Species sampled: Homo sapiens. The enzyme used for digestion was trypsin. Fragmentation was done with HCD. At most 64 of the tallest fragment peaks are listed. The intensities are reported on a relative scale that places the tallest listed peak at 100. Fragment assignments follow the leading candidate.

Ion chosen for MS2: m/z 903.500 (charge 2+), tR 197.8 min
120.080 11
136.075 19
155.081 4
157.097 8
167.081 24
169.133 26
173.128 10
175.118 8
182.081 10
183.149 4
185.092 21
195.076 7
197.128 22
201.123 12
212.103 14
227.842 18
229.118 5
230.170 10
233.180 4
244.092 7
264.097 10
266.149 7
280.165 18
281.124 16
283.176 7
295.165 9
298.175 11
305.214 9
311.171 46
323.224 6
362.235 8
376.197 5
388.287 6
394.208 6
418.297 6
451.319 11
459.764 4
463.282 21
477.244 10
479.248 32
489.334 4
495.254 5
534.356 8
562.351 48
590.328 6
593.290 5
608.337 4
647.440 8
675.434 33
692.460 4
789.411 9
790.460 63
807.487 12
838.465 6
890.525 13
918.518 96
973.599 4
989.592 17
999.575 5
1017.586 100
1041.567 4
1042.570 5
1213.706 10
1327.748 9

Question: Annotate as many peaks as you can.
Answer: y1+ +Y (182.08); y2+ +L (295.17); y4+ +PS (479.25); y5+ +N (593.29); y7+ +PV (789.41); b1+ +[TMTpro]-G (362.24); b2+ +T (463.28); b3+ +V (562.35); b4+ +L (675.43); b5+ +D (790.46); b6+ +Q (918.52); b7+ +V (1017.59); b9+ +PV (1213.71); b10+ +N (1327.75); b7-H2O+ (999.58); a3+ (534.36); a4+ (647.44); a6+ (890.53); a7+ (989.59); int PS-CO (157.10); int PS-H2O (167.08); int VP-CO (169.13); int TV-CO (173.13); int PS (185.09); int VP (197.13); int TV (201.12); int NP (212.10); int LD (229.12); int DQ (244.09); int PSL-H2O (280.17); int PSL (298.18); int PVN (311.17); int PVNPS (495.25); int PVNPSL (608.34); imm. Y (136.08); whole tag (305.21)

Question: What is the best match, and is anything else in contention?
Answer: [TMTpro]-GTVLDQVPVNPSLY [near certain, 99%]

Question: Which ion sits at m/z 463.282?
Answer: The ion at m/z 463.282 is b2+, corresponding to the first 2 residues (GT), charge 1+.

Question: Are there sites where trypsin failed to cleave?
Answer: None.

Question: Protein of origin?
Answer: Spindlin-1 (SPIN1, Q9Y657), residues 74 to 87; the same sequence is also encoded elsewhere (other genes: 1).